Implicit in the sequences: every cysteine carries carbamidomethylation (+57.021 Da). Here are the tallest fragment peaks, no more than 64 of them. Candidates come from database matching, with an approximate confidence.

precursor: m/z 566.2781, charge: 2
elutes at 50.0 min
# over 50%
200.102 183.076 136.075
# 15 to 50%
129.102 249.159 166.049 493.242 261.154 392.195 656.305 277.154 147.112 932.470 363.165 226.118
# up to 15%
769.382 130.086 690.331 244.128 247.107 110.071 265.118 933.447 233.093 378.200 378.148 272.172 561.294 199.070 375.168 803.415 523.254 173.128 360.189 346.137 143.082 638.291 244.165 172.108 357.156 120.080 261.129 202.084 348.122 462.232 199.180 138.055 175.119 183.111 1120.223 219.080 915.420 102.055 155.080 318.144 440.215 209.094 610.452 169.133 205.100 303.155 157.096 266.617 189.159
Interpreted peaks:
147.112 y1
261.154 y2
392.195 y3
493.242 y4
656.305 y5
769.382 y6
200.102 b2
363.165 b3
129.102 y1-H2O
130.086 y1-NH3
244.128 y2-NH3
375.168 y3-NH3
638.291 y5-H2O
915.420 y7-NH3
183.076 b2-NH3
346.137 b3-NH3
172.108 a2
205.100 internal TM-CO
233.093 internal TM
247.107 internal YT-H2O
249.159 internal YI-CO
265.118 internal YT
277.154 internal YI
360.189 internal IYT-H2O
378.200 internal IYT
440.215 internal YIY
136.075 imm Y
Possible peptides:
#1 AQYIYTMNK (99%)
PTMs: none; Chemical formula: C51H78N12O15S; Mass error: -1.2 ppm; Matched intensity: 68%; Backbone bonds with an ion: 7 of 8; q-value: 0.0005; Measured neutral mass: 1130.542 Da; Residues whose order the peaks leave open: A1-Q2

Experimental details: The proteins underwent trypsin digestion. Recorded with HCD fragmentation (instrument: Q Exactive).